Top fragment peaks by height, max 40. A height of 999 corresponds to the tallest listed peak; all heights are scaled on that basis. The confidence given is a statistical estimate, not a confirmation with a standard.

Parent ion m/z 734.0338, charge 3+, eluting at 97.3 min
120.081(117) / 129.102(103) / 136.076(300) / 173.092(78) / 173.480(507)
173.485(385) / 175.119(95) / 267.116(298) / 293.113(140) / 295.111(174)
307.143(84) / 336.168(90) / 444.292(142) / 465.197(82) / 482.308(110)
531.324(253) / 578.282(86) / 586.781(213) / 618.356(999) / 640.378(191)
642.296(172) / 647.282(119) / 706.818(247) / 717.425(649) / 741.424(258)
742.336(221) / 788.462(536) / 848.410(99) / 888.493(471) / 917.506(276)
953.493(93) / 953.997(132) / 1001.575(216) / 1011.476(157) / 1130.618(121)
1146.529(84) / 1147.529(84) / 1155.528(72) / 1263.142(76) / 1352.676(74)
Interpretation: M(ox)FGFVHLYSGQEAVSSGVIR
ID confidence: 99%
PTMs: oxidation on M1
Formula: C99H150N26O29S
Theoretical neutral mass: 2199.0783 Da
Error: +0.6 ppm
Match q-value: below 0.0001
From protein: Pyruvate dehydrogenase E1 component subunit alpha (CHLRE_02g099850v5, A0A2K3E272)
Residues: 140-159
Peaks accounted for:
- 120.081: imm. F
- 136.076: imm. Y
- 175.119: y1
- 267.116: a2
- 295.111: b2
- 444.292: y4
- 531.324: y5
- 618.356: y6
- 642.296: b11²⁺
- 706.818: b12²⁺
- 717.425: y7
- 742.336: b13²⁺
- 788.462: y8
- 848.410: b7
- 917.506: y9
- 953.493: y18²⁺
- 953.997: y18²⁺ M+1
- 1011.476: b8
- 1155.528: b10
- 1352.676: y13
Apparently also in the isolation window: TAYELFTGTPLPR (2+), giving b2 173.092, b4 465.197, y4 482.308, b5 578.282, y6 640.378, y7 741.424, y8 888.493, y9 1001.575, y10 1130.618

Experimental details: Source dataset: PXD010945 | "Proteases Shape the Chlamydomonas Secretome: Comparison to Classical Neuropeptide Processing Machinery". Sampled organism(s): Chlamydomonas reinhardtii. Recorded for this sample: material: soluble secretome of mating gametes; extract: SDS-PAGE gel slice, tryptic digest. Peptides were produced with trypsin as the protease. Instrument and fragmentation method: Orbitrap Fusion, HCD.